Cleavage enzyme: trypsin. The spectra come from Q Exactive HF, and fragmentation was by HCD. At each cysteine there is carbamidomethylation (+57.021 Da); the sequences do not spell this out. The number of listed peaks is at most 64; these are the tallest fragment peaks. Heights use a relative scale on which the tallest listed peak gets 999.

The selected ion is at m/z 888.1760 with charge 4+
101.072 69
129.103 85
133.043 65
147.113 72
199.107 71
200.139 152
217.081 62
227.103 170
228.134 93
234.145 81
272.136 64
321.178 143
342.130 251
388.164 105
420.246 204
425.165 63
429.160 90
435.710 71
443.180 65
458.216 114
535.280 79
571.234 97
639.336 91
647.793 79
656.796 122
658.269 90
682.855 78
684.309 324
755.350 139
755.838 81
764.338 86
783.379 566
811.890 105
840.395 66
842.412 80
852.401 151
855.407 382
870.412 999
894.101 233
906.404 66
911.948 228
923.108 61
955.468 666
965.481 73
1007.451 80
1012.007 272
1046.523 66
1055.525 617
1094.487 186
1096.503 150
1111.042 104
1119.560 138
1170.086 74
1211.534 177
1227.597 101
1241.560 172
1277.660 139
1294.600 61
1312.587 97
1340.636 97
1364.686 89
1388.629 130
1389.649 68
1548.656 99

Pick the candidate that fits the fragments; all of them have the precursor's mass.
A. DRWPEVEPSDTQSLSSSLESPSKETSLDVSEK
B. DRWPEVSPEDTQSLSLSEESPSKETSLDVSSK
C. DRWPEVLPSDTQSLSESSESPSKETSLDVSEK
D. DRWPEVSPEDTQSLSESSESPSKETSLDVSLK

DRWPEVSPEDTQSLSLSEESPSKETSLDVSSK, option B.

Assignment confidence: 0.99
Peaks accounted for:
147.113  y1
234.145  y2
321.178  y3
420.246  y4
535.280  y5
965.481  y9
1277.660  y12
639.336  y12++
1364.686  y13
682.855  y13++
811.890  y15++
855.407  y16++
911.948  y17++
955.468  y18++
1012.007  y19++
1055.525  y20++
1119.560  y21++
1170.086  y22++
1227.597  y23++
1340.636  y25++
894.101  y25+++
923.108  y26+++
272.136  b2
458.216  b3
684.309  b5
783.379  b6
870.412  b7
435.710  b7++
1096.503  b9
1211.534  b10
1312.587  b11
656.796  b11++
764.338  b13++
129.103  y1-H2O
1046.523  y20-H2O++
1111.042  y21-NH3++
852.401  b7-H2O
647.793  b11-H2O++
755.838  b13-NH3++
842.412  a7
199.107  internal PE-CO
217.081  internal DT
227.103  internal PE
342.130  internal PED
429.160  internal SPED
443.180  internal PEDT
571.234  internal PEDTQ
658.269  internal PEDTQS
101.072  Q immonium